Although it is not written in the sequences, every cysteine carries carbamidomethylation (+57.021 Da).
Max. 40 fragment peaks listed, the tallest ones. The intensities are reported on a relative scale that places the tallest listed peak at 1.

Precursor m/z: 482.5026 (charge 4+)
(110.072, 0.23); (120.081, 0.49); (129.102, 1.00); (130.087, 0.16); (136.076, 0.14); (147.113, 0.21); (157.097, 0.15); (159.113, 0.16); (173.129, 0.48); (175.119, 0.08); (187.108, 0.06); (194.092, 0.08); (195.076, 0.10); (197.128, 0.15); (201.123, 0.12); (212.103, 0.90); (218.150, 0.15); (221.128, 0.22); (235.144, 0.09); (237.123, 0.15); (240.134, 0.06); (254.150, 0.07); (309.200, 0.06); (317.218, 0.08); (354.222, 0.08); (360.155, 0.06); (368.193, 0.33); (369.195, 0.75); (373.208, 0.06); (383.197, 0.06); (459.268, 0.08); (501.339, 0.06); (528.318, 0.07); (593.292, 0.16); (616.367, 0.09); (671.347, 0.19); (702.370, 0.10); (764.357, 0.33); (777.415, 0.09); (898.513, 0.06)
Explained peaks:
* 110.072 = imm H
* 120.081 = imm F
* 129.102 = y1-H2O
* 130.087 = y1-NH3
* 147.113 = y1
* 159.113 = y3++
* 201.123 = y2-NH3
* 218.150 = y2
* 317.218 = y3
* 501.339 = y5
* 616.367 = y6
Sequence: FKENSEHPDKVDALVAK
How sure: 90%
Mass error: -1.8 ppm; Bonds covered: 5 of 16; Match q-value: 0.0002; Organism: Tenebrio molitor; Order taken from the database: F1-V11, A13-L14

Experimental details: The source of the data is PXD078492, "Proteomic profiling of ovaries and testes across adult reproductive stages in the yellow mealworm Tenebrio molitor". Origin (species): Tenebrio molitor. Recorded for this sample: material: ovary; time: 1 days post-eclosion. Digest: trypsin. MS/MS on Q Exactive HF, fragmentation by HCD.